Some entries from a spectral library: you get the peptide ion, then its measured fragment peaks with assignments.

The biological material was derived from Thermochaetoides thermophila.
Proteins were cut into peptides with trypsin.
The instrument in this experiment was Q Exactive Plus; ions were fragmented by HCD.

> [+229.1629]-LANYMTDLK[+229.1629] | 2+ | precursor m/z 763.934
110.071 9
120.080 20
133.043 6
136.075 10 immonium Y
159.091 8
173.149 9
173.466 19
175.118 9
176.159 7
230.169 100 intact tag
248.180 39
254.164 11
268.163 9
315.258 23 a1
343.253 39 b1
365.237 6
367.228 24
376.274 41 y1
414.290 25 b2
433.296 17
472.269 9
489.358 84 y2
528.333 30 b3
535.316 11
548.324 13
593.833 9
604.386 13 y3
630.339 8
640.878 7
641.377 8
650.374 11
663.401 15 a4
691.397 27 b4
705.434 24 y4
705.868 19
706.423 6
723.911 7
724.415 8
729.410 6
741.923 9
754.928 13 precursor-H2O++
755.423 29 precursor-NH3++
776.393 6
790.929 6
822.437 19 b5
823.428 7
836.472 25 y5
923.485 11 b6
999.538 16 y6
1038.510 69 b7
1113.579 22 y7
1151.592 14 b8
1169.610 7
1184.616 34 y8
1297.700 15
1351.719 6
1352.712 7
1354.723 6
1355.728 7
1367.729 7
1368.735 30
1369.737 58
1371.746 37
1372.744 62
Match probability: 99%

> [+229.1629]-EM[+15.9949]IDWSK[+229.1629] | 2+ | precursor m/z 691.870
110.071 1
173.464 3
173.473 1
230.169 7 intact tag
248.180 4
331.217 2 a1
359.211 4 b1
376.274 4 y1
442.247 1 b2-CH4SO
463.306 3 y2
501.322 4
506.246 2 b2
555.332 1 b3-CH4SO
616.853 3
631.842 3
649.386 11 y3
650.868 2
659.371 7
659.872 100 precursor-CH4SO++
670.359 10 b4-CH4SO
682.868 1 precursor-H2O++
684.359 2
734.357 3 b4
764.411 3 y4
856.437 1 b5-CH4SO
877.497 2 y5
943.472 2 b6-CH4SO
960.534 4 y6-CH4SO
1089.576 3
1143.597 1
1160.611 5
1161.611 13
1164.620 4
1224.606 2
1225.610 5
1228.623 2
Match probability: 99%

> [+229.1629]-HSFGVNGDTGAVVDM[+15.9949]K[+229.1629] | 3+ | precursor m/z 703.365
149.536 14
149.543 21
149.549 18
149.556 65
149.563 21
149.569 24
149.576 14
149.582 8
171.149 11
173.466 30
230.113 9 int TGA
230.170 39 intact tag
248.180 26
279.133 22
319.672 12 y3++
329.679 16 b4++
365.215 20
367.228 14 b1
376.275 47 y1
379.215 11 b5++
436.233 27 b6++
454.261 19 b2
459.312 47 y2-CH4SO
464.747 13 b7++
513.746 16 b8-NH3++
522.258 49 b8++
523.312 49 y2
555.268 10
563.776 34 b9-H2O++
570.774 12
572.783 22 b9++
574.338 72 y3-CH4SO
579.284 9
579.785 11
583.776 9
592.288 55 b10-H2O++
592.787 62 b10-H2O++ M+1
601.288 51 b10++
601.794 62 b10++ M+1
628.302 18 b11-NH3++
636.811 37 b11++
638.337 100 y3
658.350 50 b4
673.408 84 y4-CH4SO
729.428 14 a5
737.406 80 y4
757.419 52 b5
772.474 27 y5-CH4SO
836.474 32 y5
856.462 11
871.463 28 b6
900.535 17 y7-CH4SO
907.508 8 y6
928.487 11 b7
930.510 14
964.538 13 y7
977.130 10
977.626 17
978.626 17
1043.508 31 b8
1201.585 12 b10
1245.626 10
1272.610 26 b11
1930.326 9
Match probability: 99%

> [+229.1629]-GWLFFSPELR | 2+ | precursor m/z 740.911
112.087 5 immonium R-NH3
120.080 20 immonium F
136.075 9
156.113 4
158.092 8 y1-NH3
159.091 6 immonium W
173.465 13
175.118 55 y1
185.092 5 int SP
199.107 5 int PE-CO
227.102 15 int PE
230.170 46 intact tag
248.180 9
259.196 6 a1
271.176 13 y2-NH3
287.191 33 b1
288.202 100 y2
314.133 17 int SPE
340.184 7 int PEL
376.275 17
385.170 7
415.253 4
433.296 4
445.275 28 a2
464.790 4
473.270 47 b2
497.270 25 y4-NH3
514.297 16 y4
539.331 7
558.359 12 a3
584.303 7 y5-NH3
586.354 59 b3
591.365 5
601.329 15 y5
642.400 4
678.400 4
702.389 6
705.428 9 a4
725.903 11
731.904 12 precursor-H2O++
733.423 67 b4
748.397 23 y6
757.462 4
758.467 4
828.500 6
829.506 7
852.496 12 a5
880.490 52 b5
895.465 41 y7
927.542 4
932.481 7
939.526 12 a6
949.513 13 b6-H2O
967.522 63 b6
1008.550 39 y8
1165.624 13 a8
1193.616 54 b8
1251.650 26
1305.667 5
1306.686 10
1309.669 4
1322.685 32
1323.686 90
1326.696 72
Match probability: 99%